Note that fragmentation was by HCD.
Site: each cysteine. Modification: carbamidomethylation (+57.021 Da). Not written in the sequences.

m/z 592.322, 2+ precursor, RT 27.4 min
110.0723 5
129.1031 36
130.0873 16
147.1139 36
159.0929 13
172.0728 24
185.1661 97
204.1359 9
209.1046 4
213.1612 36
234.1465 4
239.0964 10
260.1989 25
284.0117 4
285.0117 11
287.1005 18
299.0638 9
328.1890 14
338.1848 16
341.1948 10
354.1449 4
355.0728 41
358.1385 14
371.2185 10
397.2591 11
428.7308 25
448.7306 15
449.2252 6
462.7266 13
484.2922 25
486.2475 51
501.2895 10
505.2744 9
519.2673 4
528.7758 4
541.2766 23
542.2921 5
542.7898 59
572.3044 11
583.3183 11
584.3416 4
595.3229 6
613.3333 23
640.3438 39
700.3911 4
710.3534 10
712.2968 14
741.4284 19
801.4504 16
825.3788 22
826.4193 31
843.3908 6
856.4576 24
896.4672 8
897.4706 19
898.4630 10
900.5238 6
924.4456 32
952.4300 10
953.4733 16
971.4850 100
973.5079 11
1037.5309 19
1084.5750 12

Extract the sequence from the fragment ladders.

From precursor m/z 592.322 and charge 2+, the neutral mass comes to 1182.629 Da.

y ladder, starting at 19.018 for water plus a proton, read from the C-terminus:
y1 147.1139: +128.0961 = K
y2 260.1989: +113.0850 = L/I
y3 397.2591: +137.0602 = H
y4 484.2922: +87.0331 = S
y5 613.3333: +129.0411 = E
y6 741.4284: +128.0951 = K
y7 856.4576: +115.0292 = D
y8 971.4850: +115.0274 = a mass that would fit D
y9 1084.5750: +113.0900 = L/I
MH+ minus the last y ion: 99.06 = V

From the N-terminus, the b series, with one proton (1.007) as its origin:
b2 213.1612: +212.1539 = tentatively L/I + V, order unknown
b3 328.1890: +115.0278 = a mass that would fit D
b? 924.4456: +596.2566 = residues left unassigned
b? 1037.5309: +113.0853 = L/I
What is left from the last b ion to MH+ less water: 128.10 = K

What the steps support is VL[115.0278]DKESHLK; they leave the rest open. Read L as L or I.

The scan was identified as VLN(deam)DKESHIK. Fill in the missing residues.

115.0278: N(deam), 115.027 by calculation
Peptide mass: 1182.624 Da (calculated).

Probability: 99%
Annotation: 110.0723 is imm. H, 129.1031 is y1-H2O, 130.0873 is y1-NH3, 147.1139 is y1, 185.1661 is a2, 213.1612 is b2, 260.1989 is y2, 328.1890 is b3, 338.1848 is int SHI, 354.1449 is int ESH, 371.2185 is y6++, 397.2591 is y3, 428.7308 is y7++, 462.7266 is b8++, 484.2922 is y4, 486.2475 is y8++, 519.2673 is b9++, 542.7898 is y9++, 583.3183 is parent-H2O++, 595.3229 is y5-H2O, 613.3333 is y5, 741.4284 is y6, 856.4576 is y7, 924.4456 is b8, 953.4733 is y8-H2O, 971.4850 is y8, 1037.5309 is b9, 1084.5750 is y9